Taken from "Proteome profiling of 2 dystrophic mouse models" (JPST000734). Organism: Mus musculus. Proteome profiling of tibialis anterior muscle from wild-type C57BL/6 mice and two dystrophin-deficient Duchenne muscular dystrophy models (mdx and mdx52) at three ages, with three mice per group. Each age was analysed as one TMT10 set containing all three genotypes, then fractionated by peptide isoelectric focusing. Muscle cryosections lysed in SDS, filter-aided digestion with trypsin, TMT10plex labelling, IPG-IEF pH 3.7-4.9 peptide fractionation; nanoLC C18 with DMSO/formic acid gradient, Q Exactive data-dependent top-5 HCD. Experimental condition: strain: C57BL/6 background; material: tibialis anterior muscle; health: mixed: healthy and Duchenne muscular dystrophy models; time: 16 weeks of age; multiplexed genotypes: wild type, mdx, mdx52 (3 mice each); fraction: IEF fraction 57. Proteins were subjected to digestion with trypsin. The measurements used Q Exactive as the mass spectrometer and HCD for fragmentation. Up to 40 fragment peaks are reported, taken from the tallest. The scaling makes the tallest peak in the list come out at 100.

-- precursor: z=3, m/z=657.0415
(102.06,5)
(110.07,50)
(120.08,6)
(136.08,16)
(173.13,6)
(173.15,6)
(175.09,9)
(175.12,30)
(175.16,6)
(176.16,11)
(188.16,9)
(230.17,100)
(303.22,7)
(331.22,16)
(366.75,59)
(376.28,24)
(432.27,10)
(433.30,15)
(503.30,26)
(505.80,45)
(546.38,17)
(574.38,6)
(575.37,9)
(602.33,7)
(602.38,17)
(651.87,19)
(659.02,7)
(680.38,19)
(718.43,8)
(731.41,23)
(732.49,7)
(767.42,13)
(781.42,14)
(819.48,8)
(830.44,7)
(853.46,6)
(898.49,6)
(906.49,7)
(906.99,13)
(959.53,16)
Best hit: [TMT6plex]-TTAVEIDYDSLK[TMT6plex]R (99%)
Modified residues: a TMT 6/10/11-plex tag on the N-terminus and a TMT 6/10/11-plex tag on K12 | Elemental formula: C81[13C]8H147N19[15N]2O28 | Matched intensity: 56% | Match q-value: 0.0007 | Observed mass: 1968.103 Da | Stretches of unproven order: I6-D7, Y8-D9, S10-K12
Peak labels: 175.12: y1, 732.49: y4, 366.75: y4++, 505.80: y6++, 331.22: b1, 432.27: b2, 503.30: b3, 602.38: b4, 731.41: b5, 959.53: b7, 303.22: a1, 574.38: a4, 102.06: Imm-E, 136.08: Imm-Y, 230.17: whole tag